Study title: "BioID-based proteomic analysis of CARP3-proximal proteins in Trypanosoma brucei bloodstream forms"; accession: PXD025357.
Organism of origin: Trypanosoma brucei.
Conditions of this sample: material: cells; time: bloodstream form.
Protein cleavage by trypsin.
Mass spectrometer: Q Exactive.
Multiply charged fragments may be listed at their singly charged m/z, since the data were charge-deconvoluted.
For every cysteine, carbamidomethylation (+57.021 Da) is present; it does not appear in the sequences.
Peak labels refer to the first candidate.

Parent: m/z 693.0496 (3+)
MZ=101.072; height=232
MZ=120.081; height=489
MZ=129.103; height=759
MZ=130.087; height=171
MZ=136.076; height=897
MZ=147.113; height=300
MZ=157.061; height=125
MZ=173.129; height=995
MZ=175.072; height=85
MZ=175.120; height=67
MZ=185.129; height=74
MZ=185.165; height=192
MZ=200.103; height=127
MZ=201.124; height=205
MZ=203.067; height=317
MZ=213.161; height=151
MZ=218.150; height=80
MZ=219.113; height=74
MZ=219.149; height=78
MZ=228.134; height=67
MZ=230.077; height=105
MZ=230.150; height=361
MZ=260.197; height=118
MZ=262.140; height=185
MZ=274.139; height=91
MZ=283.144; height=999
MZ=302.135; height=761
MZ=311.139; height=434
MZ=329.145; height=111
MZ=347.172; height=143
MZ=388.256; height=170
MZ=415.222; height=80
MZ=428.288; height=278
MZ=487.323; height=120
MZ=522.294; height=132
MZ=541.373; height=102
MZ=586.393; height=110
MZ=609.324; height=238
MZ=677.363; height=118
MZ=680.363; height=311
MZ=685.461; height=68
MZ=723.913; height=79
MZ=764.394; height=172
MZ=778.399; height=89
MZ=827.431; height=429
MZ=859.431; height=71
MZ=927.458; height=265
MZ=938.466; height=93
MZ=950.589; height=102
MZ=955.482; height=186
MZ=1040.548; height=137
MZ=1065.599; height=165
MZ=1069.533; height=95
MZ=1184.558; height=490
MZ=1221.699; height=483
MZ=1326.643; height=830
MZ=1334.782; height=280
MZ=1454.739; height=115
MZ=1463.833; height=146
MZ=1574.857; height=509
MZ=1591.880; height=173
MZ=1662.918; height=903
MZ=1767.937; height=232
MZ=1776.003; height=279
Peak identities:
1662.92  y16
302.14  b3
129.10  y1-H2O
1574.86  y15-NH3
1221.70  y12
203.07  b2
147.11  y1
1334.78  y13
1776.00  y17
101.07  Q immonium
1591.88  y15
130.09  y1-NH3
388.26  y4
1065.60  y10
1463.83  y14
487.32  y5
260.20  y2
329.15  int AQE
586.39  y6
274.14  a3
175.07  a2
415.22  b4
685.46  y7
228.13  int VGA
Peptide matches:
1. SDVLAQELGVDHQVVVGAIK (confidence 99%)
Elemental formula: C91H153N25O30
Explained intensity: 39%
Bonds covered: 14 of 19
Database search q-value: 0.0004
From protein: phenylalanine--tRNA ligase (Tb11.01.5710, Q382C5)
Organism: Trypanosoma brucei